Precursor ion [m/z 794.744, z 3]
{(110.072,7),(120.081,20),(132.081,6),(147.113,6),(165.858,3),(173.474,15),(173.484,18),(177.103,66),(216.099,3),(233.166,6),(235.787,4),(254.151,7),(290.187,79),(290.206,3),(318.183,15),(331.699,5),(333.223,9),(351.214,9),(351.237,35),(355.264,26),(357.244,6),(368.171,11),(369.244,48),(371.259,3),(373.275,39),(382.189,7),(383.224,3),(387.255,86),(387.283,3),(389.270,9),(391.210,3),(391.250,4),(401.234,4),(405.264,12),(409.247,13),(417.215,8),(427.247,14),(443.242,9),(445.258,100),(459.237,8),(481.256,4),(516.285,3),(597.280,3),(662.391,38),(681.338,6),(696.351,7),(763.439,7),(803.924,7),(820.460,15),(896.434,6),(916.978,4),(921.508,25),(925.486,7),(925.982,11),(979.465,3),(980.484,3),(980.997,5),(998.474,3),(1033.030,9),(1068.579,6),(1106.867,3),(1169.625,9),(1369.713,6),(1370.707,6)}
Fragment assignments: 110.072 -> H immonium, 120.081 -> F immonium, 147.113 -> y1, 177.103 -> a1, 254.151 -> internal PGV, 290.187 -> a2, 318.183 -> b2, 331.699 -> y6^2, 382.189 -> internal PFH, 409.247 -> y3, 417.215 -> internal PGVY, 481.256 -> internal PFHV, 516.285 -> internal PGVYV, 662.391 -> y6, 681.338 -> internal PFHVAE, 763.439 -> y7, 820.460 -> y8, 921.508 -> y9, 925.486 -> y17^2, 925.982 -> y17^2 isotope, 980.997 -> y18-17^2, 1033.030 -> y19^2, 1068.579 -> y10, 1169.625 -> y11, 1369.713 -> y13, 1370.707 -> y13 isotope
Possible sequences:
  [Carbamidomethyl]-FLSQPFHVAETFTGTPGVYVK [leaning]

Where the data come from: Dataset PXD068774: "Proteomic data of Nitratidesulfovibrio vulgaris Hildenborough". The sample comes from Nitratidesulfovibrio vulgaris str. Hildenborough. Recorded for this sample: strain: Hildenborough DSM 644; material: whole cell pellet; treatment: no sulfamethoxazole; dose: 0 µM; medium: hydrogen, acetate, sulfate; time: day 31, late stationary phase; extract: tryptic digest of crude extract. The protease here was trypsin. Instrument and fragmentation method: Orbitrap Fusion, HCD.